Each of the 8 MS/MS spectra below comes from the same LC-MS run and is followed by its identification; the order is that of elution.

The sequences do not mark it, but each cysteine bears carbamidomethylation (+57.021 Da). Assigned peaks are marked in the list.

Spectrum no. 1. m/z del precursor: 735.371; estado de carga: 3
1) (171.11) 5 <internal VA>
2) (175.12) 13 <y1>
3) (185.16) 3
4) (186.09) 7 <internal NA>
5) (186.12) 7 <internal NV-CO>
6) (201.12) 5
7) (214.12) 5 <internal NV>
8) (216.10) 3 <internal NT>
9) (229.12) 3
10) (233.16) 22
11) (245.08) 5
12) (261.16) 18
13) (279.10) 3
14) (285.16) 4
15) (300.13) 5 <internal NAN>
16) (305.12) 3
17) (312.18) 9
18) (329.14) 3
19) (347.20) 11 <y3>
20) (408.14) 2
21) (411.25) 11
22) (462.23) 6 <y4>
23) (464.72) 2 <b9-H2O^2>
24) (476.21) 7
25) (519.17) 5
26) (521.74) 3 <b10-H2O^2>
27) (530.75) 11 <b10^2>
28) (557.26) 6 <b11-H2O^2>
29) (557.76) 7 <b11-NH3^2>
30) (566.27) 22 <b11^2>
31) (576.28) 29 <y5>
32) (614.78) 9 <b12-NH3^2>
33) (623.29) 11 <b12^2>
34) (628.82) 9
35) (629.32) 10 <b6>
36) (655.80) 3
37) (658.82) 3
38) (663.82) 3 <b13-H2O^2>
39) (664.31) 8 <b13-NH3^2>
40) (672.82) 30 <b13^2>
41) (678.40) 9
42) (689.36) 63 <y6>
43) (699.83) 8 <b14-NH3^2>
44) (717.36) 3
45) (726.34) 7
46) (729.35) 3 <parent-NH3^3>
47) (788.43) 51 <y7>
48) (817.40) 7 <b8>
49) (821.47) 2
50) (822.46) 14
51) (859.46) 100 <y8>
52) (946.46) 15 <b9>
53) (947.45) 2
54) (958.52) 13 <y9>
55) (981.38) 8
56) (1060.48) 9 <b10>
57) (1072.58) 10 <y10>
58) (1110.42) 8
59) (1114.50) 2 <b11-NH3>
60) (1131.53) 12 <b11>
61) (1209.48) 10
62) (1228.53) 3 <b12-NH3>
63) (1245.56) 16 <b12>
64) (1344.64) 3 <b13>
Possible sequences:
1) KLNTGDSTENANVAVINDATR picked at isotope +1 - very strong, 99%
Explained intensity: 75%
From protein: Uncharacterized protein (PSYICH_LOCUS14928, A0A9P0GMS7)
Organism: Psylliodes chrysocephalus
Neutral mass: 2203.091 Da (M+1 peak)
Order not shown by the fragments: K1-D6, S7-T8, A19-T20

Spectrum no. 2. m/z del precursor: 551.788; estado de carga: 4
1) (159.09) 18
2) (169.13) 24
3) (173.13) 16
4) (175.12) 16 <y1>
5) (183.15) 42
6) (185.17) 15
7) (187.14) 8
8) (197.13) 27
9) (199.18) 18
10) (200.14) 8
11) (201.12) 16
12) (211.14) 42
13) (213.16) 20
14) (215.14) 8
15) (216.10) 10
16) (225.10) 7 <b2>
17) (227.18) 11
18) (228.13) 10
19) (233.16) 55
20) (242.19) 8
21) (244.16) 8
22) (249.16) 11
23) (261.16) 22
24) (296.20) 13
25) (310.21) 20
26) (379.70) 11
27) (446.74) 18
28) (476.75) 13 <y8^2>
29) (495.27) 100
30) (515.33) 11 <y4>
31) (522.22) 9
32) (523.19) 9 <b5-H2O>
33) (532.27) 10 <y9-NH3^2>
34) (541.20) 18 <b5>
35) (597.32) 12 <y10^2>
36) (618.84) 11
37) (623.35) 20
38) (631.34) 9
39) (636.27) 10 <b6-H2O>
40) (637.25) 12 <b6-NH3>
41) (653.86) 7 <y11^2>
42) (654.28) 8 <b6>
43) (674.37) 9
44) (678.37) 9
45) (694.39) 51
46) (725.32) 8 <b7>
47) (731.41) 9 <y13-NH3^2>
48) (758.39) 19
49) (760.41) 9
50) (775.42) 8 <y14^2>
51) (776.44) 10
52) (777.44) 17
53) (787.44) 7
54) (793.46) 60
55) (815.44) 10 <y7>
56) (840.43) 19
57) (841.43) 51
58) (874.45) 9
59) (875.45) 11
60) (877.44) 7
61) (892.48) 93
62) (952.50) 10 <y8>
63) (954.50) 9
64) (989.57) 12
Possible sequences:
1) SHNDSIAATLLQHNADINIR picked at isotope +1 - strong, 90%
Explained intensity: 15%
From protein: BTB domain-containing protein (PSYICH_LOCUS1087, A0A9P0G7F1)
Organism: Psylliodes chrysocephalus
Neutral mass: 2203.123 Da (M+1 peak)
Order not shown by the fragments: S1-H2, N3-S5, A8-T9, L11-Q12, N14-D16, I17-I19

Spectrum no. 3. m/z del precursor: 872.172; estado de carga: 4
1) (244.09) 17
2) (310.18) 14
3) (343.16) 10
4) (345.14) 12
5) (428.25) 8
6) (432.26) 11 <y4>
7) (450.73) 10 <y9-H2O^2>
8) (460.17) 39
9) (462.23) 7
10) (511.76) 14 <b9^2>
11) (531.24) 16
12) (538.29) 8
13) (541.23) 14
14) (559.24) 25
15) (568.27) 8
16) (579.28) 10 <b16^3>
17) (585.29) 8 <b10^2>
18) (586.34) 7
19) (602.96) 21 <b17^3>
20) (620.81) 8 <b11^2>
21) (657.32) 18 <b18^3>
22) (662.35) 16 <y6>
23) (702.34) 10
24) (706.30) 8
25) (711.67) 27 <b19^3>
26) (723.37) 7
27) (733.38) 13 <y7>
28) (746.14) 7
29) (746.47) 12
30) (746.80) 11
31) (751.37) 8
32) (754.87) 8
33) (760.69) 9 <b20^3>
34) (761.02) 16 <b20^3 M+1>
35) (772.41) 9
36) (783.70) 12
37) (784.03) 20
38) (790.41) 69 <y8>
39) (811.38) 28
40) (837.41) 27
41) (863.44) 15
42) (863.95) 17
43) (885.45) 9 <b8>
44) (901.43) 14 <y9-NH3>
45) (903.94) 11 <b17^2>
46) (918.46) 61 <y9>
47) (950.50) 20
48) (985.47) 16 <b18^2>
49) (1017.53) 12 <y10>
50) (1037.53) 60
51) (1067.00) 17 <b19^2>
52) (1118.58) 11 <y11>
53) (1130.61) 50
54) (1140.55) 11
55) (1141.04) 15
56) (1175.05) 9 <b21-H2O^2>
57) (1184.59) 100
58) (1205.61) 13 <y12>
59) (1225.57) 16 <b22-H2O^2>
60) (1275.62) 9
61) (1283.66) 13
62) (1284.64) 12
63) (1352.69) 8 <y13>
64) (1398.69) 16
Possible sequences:
1) NVDGRPFVHFAGEATHAYYFSTVQGATESGLR picked at isotope +1 - very strong, 99%
Explained intensity: 39%
From protein: Amine oxidase domain-containing protein (PSYICH_LOCUS12504, A0A9P0D8A2)
Organism: Psylliodes chrysocephalus
Neutral mass: 3484.659 Da (M+1 peak)
Order not shown by the fragments: N1-V8, G12-H16, T27-E28, S29-R32

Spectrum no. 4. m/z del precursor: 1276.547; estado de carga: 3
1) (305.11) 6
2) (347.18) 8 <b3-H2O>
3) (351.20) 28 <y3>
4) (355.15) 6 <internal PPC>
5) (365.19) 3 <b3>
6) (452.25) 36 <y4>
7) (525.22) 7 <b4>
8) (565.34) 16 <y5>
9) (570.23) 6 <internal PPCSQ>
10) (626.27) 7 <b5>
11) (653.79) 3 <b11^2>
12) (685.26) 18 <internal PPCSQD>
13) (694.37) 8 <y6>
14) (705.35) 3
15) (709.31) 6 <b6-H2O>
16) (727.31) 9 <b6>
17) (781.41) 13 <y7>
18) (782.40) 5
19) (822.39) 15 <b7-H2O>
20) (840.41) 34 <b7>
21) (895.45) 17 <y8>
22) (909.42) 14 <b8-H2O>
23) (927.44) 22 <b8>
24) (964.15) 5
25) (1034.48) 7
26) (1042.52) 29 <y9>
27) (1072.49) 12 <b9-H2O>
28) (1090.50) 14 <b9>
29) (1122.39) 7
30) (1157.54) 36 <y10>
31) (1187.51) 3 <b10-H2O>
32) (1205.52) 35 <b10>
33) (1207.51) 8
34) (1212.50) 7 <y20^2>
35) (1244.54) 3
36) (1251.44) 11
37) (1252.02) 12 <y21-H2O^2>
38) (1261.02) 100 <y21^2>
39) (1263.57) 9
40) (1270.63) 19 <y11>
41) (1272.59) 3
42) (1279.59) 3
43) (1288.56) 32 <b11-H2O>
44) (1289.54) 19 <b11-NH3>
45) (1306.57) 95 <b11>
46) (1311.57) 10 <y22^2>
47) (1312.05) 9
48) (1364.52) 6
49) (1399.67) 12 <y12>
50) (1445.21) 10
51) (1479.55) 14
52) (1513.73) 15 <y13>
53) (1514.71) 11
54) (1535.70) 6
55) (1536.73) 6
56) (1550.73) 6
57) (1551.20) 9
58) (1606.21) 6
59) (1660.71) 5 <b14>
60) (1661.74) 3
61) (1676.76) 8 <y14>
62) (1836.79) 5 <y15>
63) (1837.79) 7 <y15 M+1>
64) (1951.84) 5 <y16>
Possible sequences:
1) HVQCTTLSYDTPPCSQDCYNELDFNSELTFGK picked at isotope +1 - very strong, 99%
Explained intensity: 83%
From protein: Peptidase C1A papain C-terminal domain-containing protein (PSYICH_LOCUS10349, A0A9P0D3G3)
Organism: Psylliodes chrysocephalus
Neutral mass: 3826.619 Da (M+1 peak)
Order not shown by the fragments: H1-Q3, P13-C14, S15-Q16, F30-K32

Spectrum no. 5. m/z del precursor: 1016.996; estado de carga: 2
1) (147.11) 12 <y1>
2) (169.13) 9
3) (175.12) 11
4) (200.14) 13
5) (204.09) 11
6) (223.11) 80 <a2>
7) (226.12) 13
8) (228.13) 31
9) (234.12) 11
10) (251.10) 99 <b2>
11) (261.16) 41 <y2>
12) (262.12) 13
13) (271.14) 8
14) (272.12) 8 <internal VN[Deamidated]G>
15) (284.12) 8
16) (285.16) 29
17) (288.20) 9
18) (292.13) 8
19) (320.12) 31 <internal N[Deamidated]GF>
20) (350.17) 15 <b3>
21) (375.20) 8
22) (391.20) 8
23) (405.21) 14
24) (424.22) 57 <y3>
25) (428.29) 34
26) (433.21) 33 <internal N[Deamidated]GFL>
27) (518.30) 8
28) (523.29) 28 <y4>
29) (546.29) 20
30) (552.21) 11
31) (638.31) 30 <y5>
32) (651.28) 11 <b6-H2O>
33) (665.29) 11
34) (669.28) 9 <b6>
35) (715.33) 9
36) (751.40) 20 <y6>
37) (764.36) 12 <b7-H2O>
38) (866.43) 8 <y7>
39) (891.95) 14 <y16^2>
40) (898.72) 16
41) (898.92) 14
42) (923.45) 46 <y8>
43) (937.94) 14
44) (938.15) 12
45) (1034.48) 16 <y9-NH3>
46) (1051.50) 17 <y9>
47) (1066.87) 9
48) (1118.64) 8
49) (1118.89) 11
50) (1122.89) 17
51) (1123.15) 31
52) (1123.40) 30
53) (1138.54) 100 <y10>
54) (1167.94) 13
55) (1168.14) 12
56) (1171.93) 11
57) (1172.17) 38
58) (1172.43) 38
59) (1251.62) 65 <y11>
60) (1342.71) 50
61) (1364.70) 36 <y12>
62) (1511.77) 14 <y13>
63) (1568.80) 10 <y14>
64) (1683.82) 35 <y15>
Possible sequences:
1) SYVN[Deamidated]GFLLSQGDIDVYNK - very strong, 99%
Explained intensity: 58%
From protein: Elongation factor 1-beta (PSYICH_LOCUS2090, A0A9P0CE77)
Organism: Psylliodes chrysocephalus
Neutral mass: 2031.977 Da
Order not shown by the fragments: S1-Y2

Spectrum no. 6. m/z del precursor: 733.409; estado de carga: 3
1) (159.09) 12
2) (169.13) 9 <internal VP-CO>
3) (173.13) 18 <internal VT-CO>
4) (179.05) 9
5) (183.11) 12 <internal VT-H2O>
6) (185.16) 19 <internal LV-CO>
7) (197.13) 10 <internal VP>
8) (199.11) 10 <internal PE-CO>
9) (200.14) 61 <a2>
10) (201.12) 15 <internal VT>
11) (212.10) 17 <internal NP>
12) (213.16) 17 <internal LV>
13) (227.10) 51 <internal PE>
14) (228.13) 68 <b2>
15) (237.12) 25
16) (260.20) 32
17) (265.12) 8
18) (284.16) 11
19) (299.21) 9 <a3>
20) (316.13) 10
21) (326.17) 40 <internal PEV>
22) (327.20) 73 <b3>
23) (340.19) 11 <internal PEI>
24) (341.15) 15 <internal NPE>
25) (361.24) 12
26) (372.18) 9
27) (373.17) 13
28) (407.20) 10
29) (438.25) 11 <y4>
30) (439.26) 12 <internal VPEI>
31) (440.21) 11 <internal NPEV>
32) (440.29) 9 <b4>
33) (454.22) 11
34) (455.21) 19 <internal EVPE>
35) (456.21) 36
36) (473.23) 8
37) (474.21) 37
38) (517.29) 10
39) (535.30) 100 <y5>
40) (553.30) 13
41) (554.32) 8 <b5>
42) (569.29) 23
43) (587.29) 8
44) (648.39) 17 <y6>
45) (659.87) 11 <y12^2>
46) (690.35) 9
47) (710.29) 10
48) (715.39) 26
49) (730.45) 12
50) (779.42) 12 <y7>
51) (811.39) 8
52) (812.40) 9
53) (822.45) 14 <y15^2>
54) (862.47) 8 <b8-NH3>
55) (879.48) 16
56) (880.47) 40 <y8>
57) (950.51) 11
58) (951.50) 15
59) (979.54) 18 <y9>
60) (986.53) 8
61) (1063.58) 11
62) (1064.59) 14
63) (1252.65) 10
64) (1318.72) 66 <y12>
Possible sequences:
1) NLVLNPEVPEIVTMLPPGHK picked at isotope +1 - very strong, 99%
Explained intensity: 64%
From protein: Methionine--tRNA ligase, cytoplasmic (PSYICH_LOCUS14712, A0A9P0D586)
Organism: Psylliodes chrysocephalus
Neutral mass: 2197.205 Da (M+1 peak)
Order not shown by the fragments: N1-L2, P6-V8, P9-I11, P17-K20

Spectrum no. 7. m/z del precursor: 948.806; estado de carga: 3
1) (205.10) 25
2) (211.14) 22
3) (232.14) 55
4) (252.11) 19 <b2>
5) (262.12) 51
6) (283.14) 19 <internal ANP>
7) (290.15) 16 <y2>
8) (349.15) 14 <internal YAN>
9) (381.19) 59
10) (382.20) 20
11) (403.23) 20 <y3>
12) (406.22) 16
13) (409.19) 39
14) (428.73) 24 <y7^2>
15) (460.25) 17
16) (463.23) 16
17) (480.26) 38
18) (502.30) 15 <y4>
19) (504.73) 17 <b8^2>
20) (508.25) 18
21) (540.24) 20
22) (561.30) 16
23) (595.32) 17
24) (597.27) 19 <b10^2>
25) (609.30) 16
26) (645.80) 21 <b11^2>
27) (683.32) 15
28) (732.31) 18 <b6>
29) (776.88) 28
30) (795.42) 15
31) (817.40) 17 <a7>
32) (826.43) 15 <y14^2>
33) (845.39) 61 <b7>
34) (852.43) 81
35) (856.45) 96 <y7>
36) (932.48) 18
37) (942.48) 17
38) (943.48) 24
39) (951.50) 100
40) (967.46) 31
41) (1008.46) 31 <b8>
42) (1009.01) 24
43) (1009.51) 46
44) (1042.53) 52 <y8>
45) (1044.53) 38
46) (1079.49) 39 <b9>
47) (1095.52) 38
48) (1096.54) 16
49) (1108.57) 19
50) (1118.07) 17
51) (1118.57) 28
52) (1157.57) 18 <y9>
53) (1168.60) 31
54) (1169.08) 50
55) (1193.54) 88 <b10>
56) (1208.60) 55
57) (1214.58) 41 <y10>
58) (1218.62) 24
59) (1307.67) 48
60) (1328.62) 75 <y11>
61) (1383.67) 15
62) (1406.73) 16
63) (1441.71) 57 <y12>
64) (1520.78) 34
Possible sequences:
1) NHFEFGLYANPIINGDWPQEVIDR - strong, 90%
Explained intensity: 38%
From protein: Myrosinase 1-like (PSYICH_LOCUS5521, A0A9P0CJT8)
Organism: Psylliodes chrysocephalus
Neutral mass: 2843.396 Da
Order not shown by the fragments: N1-H2, F3-G6, P18-E20, D23-R24

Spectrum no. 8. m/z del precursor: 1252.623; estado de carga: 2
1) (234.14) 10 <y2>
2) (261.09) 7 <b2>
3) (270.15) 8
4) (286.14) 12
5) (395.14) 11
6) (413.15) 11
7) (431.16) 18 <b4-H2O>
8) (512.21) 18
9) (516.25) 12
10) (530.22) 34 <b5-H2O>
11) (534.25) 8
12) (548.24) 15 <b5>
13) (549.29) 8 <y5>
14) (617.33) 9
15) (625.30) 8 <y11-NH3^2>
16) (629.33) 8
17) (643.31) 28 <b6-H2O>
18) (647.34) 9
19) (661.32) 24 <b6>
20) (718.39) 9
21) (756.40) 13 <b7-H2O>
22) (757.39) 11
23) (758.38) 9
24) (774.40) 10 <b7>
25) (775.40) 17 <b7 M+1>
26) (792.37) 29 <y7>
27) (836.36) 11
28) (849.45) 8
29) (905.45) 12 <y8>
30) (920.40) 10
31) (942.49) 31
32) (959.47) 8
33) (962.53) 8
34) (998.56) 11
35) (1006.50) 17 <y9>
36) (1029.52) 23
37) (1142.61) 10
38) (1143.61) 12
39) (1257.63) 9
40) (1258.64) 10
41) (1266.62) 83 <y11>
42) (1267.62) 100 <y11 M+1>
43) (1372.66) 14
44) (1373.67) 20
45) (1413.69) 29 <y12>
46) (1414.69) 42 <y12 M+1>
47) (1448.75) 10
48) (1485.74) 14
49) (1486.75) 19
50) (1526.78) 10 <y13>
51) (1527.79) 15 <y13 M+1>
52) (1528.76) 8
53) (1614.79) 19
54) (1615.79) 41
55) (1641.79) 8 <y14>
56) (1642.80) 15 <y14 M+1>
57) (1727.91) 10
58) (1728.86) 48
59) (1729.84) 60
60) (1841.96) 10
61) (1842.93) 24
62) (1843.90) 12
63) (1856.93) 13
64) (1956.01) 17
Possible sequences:
1) EMTSVLISDLFPYTINESDISK picked at isotope +2 - very strong, 99%
Explained intensity: 47%
From protein: Programmed cell death protein 4 (PSYICH_LOCUS12890, A0A9P0D8A5)
Organism: Psylliodes chrysocephalus
Neutral mass: 2503.231 Da (M+2 peak)
Order not shown by the fragments: E1-M2, T3-V5, P12-Y13, N16-E17, S18-I20, S21-K22

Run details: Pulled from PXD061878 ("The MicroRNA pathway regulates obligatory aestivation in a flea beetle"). In terms of species, the sample is from Psylliodes chrysocephalus. enzyme=trypsin. These are HCD spectra acquired on Q Exactive.